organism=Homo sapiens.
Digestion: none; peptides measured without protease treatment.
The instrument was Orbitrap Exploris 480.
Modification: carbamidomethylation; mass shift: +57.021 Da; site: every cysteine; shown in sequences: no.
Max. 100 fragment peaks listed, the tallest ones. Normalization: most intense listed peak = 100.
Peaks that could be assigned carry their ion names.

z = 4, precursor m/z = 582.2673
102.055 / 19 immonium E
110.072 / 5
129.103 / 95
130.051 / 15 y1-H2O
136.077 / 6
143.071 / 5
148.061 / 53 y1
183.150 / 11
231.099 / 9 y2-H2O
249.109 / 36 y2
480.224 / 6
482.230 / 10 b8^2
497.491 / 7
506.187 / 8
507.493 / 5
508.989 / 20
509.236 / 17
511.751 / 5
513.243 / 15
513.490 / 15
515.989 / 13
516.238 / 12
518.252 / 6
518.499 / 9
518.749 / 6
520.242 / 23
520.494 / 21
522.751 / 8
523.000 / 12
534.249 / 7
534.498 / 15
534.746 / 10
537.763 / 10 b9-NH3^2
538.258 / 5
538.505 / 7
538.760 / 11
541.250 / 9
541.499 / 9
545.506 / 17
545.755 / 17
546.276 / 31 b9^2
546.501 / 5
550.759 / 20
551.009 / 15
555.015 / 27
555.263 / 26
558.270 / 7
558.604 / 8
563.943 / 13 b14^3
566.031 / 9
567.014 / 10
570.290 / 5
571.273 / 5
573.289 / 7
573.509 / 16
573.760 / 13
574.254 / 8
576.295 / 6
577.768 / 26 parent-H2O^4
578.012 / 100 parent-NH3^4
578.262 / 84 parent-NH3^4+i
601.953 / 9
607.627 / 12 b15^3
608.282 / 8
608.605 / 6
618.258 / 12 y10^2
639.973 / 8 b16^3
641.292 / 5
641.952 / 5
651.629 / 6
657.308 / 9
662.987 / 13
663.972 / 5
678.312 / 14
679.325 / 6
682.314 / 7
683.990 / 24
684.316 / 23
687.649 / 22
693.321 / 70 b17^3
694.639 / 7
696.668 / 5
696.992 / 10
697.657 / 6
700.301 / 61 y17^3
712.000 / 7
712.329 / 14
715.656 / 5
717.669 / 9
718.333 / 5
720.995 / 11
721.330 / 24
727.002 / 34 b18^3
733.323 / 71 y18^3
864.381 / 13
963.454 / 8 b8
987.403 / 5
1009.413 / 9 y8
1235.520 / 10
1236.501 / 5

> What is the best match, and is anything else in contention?
1. KVGTRCCTKPESERMPCTE (99%)